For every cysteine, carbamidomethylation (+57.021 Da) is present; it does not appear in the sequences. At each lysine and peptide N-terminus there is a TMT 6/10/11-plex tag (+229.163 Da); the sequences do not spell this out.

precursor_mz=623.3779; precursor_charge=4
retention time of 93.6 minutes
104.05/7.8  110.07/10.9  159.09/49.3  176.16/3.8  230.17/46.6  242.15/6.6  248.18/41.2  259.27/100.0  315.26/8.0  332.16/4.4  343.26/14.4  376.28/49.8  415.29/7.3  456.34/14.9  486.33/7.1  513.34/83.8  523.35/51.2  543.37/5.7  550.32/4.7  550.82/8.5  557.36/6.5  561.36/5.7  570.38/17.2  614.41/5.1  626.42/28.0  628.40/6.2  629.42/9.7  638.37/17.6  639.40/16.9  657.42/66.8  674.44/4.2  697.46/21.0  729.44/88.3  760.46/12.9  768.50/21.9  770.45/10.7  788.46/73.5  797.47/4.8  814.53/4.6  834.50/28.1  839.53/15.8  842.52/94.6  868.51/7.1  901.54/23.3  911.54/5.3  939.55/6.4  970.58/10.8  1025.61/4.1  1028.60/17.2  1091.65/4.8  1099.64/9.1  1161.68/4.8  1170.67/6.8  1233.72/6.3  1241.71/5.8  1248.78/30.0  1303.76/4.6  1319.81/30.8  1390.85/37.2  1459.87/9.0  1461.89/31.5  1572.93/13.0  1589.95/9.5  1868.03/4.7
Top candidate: IINSMLQAAAGKPVN[Deamidated]FK (confidence 90%)
Chemical formula: C105[13C]12H195N24[15N]3O29S; Precursor mass error: +7.1 ppm; Species: Bacillus subtilis; Observed mass: 2489.482 Da
Ions assigned: 376.28: y1 +K | 523.35: y2 +F | 638.37: y3 +N[Deamidated] | 834.50: y5 +PV | 1248.78: y7 +GK | 1319.81: y8 +A | 1390.85: y9 +A | 1461.89: y10 +A | 1589.95: y11 +Q | 343.26: b1 +I | 456.34: b2 +I | 570.38: b3 +N | 657.42: b4 +S | 788.46: b5 +M | 901.54: b6 +L | 1572.93: y11-NH3 | 639.40: b4-H2O | 770.45: b5-H2O | 315.26: a1 | 629.42: a4 | 760.46: a5 | 242.15: int(LQ) | 415.29: int(GK) | 486.33: int(AGK) | 557.36: int(AAGK) | 104.05: imm. M | 230.17: intact tag

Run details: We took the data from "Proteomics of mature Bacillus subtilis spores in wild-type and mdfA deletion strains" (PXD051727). The sample was prepared from Bacillus subtilis PY79. Conditions of this sample: strain: PY79; material: mature spores; extract: high pH reversed-phase peptide fraction; fraction: 8. Proteolytic enzyme: trypsin. Instrument of acquisition: Orbitrap Fusion.